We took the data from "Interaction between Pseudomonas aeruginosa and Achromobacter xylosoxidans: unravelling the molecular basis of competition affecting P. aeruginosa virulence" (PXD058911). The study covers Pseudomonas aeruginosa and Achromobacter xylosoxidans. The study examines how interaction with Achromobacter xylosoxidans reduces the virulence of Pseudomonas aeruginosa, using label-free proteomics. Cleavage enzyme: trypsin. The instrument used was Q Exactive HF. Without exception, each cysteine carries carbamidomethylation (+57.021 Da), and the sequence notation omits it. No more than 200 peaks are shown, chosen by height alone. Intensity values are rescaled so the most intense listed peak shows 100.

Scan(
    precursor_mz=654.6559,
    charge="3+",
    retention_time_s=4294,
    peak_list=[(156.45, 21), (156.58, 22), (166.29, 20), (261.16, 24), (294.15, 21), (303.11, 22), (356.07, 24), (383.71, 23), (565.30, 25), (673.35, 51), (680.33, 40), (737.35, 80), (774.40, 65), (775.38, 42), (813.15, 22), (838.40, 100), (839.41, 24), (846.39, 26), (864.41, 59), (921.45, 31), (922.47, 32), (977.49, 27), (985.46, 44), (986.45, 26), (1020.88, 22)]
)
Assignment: DKFESVSALFTGDTGLM[Oxidation]K (fairly high)
Modifications: oxidation on M17
Molecular formula: C86H136N20O30S
Precursor mass error: +0.3 ppm
Explained intensity: 63%
Backbone bonds with an ion: 7 of 17
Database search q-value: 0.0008
Precursor neutral mass: 1960.946 Da
Interpreted peaks: 294.15 y2, 565.30 y5, 680.33 y6, 737.35 y7, 838.40 y8, 985.46 y9, 864.41 b8, 977.49 b9, 673.35 y7-CH4SO, 774.40 y8-CH4SO, 846.39 b8-H2O, 261.16 internal LF